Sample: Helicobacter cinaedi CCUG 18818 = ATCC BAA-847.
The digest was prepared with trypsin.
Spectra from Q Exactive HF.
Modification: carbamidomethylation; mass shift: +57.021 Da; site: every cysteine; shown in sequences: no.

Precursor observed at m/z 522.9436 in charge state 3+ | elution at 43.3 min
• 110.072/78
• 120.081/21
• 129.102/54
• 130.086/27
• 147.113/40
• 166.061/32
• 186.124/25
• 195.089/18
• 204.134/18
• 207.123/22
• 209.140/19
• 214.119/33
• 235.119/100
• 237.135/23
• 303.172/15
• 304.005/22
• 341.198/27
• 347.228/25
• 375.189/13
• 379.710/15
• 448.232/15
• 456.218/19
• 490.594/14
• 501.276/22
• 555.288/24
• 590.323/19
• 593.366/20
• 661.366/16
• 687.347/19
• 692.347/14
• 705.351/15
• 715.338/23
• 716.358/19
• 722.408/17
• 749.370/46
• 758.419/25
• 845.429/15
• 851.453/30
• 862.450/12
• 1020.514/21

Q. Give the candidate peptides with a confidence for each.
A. RKTDSQEEFVSLK [0.98]

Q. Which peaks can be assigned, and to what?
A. 120.08 is F immonium | 129.10 is y1-18 | 130.09 is y1-17 | 147.11 is y1 | 347.23 is y3 | 501.28 is b4 | 593.37 is y5 | 722.41 is y6 | 851.45 is y7
Likely co-fragmented peptide: PHVNVGTIGHVDHGK (3+), giving 204.13 is y2 | 235.12 is b2 | 448.23 is b4 | 456.22 is y4 | 555.29 is y5 | 692.35 is y6 | 749.37 is y7 | 862.45 is y8